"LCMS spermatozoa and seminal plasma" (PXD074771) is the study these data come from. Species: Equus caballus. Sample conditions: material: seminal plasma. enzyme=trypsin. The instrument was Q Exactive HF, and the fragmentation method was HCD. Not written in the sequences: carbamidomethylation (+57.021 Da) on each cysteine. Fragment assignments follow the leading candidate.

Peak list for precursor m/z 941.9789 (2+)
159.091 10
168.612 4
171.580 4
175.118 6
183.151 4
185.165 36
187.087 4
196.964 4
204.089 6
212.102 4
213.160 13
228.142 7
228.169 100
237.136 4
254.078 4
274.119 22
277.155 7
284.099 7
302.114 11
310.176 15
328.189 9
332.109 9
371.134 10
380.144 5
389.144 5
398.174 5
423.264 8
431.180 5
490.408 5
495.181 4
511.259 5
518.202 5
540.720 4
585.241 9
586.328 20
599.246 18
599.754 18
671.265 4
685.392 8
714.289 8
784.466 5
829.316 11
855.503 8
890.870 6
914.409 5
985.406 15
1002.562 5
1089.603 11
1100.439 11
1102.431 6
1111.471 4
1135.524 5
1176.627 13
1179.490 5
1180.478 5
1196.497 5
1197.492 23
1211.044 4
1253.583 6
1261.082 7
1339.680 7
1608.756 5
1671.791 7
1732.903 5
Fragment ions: a2 (185.165), y4 (586.328), y2 (310.176), b2 (213.160), y10 (1176.627), y9 (1089.603), b3 (328.189), internal DTD (332.109), y5 (685.392), y3 (423.264), y7 (855.503), y11 (1339.680), internal VDTD (431.180), internal TDY (380.144), y8 (1002.562), y6 (784.466)
Putative peptide: IVDTDYSSFAVVYIYK, 99%
PTMs: none; Formula: C90H131N17O27; Calculated monoisotopic mass: 1881.9400 Da; Precursor error: +1.7 ppm; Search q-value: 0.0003; Source protein: Lipocalin 15 (LCN15, A0A9L0RF79); Residues: 101-116; Protein's organism: Equus caballus; Observed mass: 1881.943 Da; Order taken from the database: I1-V2, T4-D5, Y15-K16